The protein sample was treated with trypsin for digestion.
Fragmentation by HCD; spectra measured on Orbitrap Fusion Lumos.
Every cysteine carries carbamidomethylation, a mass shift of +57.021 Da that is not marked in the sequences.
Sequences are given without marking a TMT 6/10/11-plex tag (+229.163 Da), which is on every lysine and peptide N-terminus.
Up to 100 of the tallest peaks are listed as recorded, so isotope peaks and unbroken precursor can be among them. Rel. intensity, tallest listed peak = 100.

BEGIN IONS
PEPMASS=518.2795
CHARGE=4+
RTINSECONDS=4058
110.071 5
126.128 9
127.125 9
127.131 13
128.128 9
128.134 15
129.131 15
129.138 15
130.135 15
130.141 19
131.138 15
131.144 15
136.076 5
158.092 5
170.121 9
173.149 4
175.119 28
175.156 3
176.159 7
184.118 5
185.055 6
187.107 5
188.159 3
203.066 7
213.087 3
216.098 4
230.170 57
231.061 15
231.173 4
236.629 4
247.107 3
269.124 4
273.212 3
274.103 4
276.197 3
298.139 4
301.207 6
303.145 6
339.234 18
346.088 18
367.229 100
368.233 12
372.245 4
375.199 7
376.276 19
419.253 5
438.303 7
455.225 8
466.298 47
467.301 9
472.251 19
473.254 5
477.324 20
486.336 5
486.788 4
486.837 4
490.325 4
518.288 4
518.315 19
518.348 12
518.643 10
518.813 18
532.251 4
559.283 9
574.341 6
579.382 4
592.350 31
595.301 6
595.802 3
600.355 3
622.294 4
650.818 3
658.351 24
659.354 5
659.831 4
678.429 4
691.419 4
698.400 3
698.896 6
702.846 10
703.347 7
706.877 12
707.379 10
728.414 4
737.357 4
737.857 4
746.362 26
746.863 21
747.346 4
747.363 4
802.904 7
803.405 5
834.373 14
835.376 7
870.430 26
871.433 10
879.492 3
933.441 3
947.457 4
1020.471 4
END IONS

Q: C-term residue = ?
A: Arginine, symbol R.

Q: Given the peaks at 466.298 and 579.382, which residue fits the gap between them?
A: The two peaks differ by 113.084; this matches leucine or isoleucine (L/I), residue mass 113.084.

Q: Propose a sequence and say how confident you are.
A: HVLSSQYRPDVSPAER (99%)

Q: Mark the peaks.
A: 110.071 [immonium H], 126.128 [reporter ion], 127.125 [reporter ion], 127.131 [reporter ion], 128.128 [reporter ion], 128.134 [reporter ion], 129.131 [reporter ion], 129.138 [reporter ion], 130.135 [reporter ion], 130.141 [reporter ion], 131.138 [reporter ion], 131.144 [reporter ion], 136.076 [immonium Y], 158.092 [y1-NH3+], 175.119 [y1+], 184.118 [b1++], 187.107 [internal VS], 213.087 [internal PD], 216.098 [internal SQ], 230.170 [whole tag], 231.173 [whole tag iso1], 236.629 [y4++], 298.139 [internal PAE], 339.234 [a1+], 367.229 [b1+], 368.233 [b1+ iso1], 375.199 [y3+], 438.303 [a2+], 455.225 [y4-NH3+], 466.298 [b2+], 467.301 [b2+ iso1], 472.251 [y4+], 473.254 [y4+ iso1], 532.251 [internal YRPD], 559.283 [y5+], 579.382 [b3+], 595.301 [y10++], 595.802 [y10++ iso1], 650.818 [y11-NH3++], 658.351 [y6+], 659.354 [y6+ iso1], 702.846 [y12++], 703.347 [y12++ iso1], 706.877 [b10++], 707.379 [b10++ iso1], 737.357 [y13-H2O++], 737.857 [y13-H2O++ iso1], 746.362 [y13++], 746.863 [y13++ iso1], 747.363 [y13++ iso2], 802.904 [y14++], 803.405 [y14++ iso1], 870.430 [y8+], 871.433 [y8+ iso1]

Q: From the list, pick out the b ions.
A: b1, b2, b3 and b10.

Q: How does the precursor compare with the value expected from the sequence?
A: Since the calculated m/z is 518.2787, the error works out to +1.5 ppm.